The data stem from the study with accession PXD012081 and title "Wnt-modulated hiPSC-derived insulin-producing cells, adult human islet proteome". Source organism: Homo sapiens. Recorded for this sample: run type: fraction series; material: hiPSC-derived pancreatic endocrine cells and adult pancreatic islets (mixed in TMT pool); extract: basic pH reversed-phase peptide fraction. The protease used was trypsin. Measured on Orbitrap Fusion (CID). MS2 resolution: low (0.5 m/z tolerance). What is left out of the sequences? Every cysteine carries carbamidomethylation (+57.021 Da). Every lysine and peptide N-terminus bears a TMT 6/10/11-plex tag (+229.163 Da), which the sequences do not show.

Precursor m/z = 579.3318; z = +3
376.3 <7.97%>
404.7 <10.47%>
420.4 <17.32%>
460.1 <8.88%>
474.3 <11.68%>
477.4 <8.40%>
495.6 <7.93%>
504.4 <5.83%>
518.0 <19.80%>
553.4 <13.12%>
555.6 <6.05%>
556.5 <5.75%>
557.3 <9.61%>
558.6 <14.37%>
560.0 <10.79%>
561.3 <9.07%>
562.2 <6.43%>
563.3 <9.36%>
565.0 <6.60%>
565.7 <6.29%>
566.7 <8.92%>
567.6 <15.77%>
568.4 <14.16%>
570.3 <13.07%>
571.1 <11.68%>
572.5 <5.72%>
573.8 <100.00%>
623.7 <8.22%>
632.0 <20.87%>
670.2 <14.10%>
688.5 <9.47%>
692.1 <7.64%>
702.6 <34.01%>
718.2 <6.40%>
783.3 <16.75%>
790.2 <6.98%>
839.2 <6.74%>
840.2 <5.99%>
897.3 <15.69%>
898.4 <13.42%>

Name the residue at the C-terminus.
Arginine (R)

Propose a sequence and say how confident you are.
INVGGLNHEVLWR
Certainty: 99%

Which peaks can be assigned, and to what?
y6²⁺ = 420.4, y3 = 474.3, y7²⁺ = 477.4, b8²⁺ = 518.0, y9-H2O²⁺ = 553.4, b10²⁺ = 632.0, b5 = 670.2, b11²⁺ or y12-H2O²⁺ = 688.5, y5 = 702.6, b6 = 783.3, y6 = 839.2, b7 = 897.3

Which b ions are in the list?
b5, b6, b7, b8 and b10.

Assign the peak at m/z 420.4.
Ion: y6²⁺. m/z: 420.4. Corresponds to the last 6 residues (HEVLWR), charge 2+.

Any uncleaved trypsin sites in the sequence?
None.